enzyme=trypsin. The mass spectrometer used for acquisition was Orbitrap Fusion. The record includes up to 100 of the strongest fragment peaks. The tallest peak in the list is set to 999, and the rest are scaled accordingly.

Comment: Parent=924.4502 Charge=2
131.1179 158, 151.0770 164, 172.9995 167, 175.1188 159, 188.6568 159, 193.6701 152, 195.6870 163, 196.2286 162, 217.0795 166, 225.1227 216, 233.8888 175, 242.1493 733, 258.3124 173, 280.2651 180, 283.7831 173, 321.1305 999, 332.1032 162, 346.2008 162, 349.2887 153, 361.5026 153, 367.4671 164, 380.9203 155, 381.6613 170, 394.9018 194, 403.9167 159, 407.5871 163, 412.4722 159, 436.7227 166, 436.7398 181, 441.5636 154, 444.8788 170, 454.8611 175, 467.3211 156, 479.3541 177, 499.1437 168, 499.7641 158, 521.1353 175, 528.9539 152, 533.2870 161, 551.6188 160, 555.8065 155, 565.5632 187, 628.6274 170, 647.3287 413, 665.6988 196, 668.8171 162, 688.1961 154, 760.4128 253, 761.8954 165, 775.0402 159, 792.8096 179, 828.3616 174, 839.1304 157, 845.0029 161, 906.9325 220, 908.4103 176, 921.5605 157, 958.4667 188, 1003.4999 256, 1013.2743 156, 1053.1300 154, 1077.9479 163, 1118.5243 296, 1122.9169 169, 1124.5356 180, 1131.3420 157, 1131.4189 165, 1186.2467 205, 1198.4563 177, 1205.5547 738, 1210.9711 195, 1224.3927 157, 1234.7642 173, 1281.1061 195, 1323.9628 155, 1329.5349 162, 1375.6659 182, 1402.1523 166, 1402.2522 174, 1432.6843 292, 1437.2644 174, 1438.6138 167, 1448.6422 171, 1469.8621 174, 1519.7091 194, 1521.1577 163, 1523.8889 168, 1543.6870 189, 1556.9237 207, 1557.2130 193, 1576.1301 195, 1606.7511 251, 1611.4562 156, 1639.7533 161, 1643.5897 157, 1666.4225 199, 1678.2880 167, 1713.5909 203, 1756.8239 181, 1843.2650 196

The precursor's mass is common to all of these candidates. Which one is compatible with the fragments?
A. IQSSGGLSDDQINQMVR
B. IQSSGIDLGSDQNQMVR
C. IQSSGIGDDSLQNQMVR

A
Matched b and y ions stand at 12 for A, 9 for B and 9 for C.

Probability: 99%
Marked peaks: 175.1188 = y1 +R, 533.2870 = y4 +QMV, 647.3287 = y5 +N, 760.4128 = y6 +I, 1003.4999 = y8 +DQ, 1118.5243 = y9 +D, 1205.5547 = y10 +S, 1375.6659 = y12 +GL, 1432.6843 = y13 +G, 1519.7091 = y14 +S, 1606.7511 = y15 +S, 242.1493 = b2 +IQ, 225.1227 = b2-NH3